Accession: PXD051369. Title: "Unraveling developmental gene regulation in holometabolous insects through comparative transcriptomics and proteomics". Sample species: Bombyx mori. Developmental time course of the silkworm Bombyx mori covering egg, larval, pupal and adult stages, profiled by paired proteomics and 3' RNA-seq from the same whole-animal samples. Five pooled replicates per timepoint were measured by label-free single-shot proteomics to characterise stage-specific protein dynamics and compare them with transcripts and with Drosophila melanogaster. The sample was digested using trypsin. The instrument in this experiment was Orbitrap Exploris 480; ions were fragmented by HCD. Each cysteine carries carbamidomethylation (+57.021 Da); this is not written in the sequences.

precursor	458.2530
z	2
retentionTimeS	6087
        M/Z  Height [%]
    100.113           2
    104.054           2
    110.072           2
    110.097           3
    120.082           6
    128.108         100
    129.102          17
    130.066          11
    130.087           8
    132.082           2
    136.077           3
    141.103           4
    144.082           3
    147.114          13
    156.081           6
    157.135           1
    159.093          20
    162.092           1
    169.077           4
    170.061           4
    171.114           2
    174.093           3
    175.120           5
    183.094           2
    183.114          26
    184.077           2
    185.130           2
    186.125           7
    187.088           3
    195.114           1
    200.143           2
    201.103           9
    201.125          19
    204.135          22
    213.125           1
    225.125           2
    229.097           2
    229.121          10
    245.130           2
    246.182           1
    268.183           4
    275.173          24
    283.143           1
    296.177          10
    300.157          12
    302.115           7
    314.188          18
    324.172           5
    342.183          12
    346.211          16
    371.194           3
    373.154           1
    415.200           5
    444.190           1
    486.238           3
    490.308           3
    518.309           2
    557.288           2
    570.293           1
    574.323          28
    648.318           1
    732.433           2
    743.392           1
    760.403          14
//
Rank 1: [Acetyl]-LWDLAAGK
ID confidence: very likely, 85%
Lower-ranked matches: something else (long shot, 15%)
PTMs: acetylation on the N-terminus
Formula: C43H66N10O12
Error: +5.8 ppm
Backbone bonds with an ion: 6 of 7
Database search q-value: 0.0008
Order not fixed by the main ion series: D3-L4
Fragment annotation: 128.108 is a1 | 129.102 is y1-H2O | 130.087 is y1-NH3 | 147.114 is y1 | 157.135 is LA-CO internal | 159.093 is Imm-W | 185.130 is LA internal | 186.125 is y2-H2O | 201.125 is DL-CO internal | 204.135 is y2 | 229.121 is DL internal | 275.173 is y3 | 300.157 is DLA internal | 302.115 is WD internal | 314.188 is a2 | 324.172 is b2-H2O | 342.183 is b2 | 346.211 is y4 | 371.194 is DLAA internal | 415.200 is WDL internal | 486.238 is WDLA internal | 570.293 is b4 | 574.323 is y6 | 760.403 is y7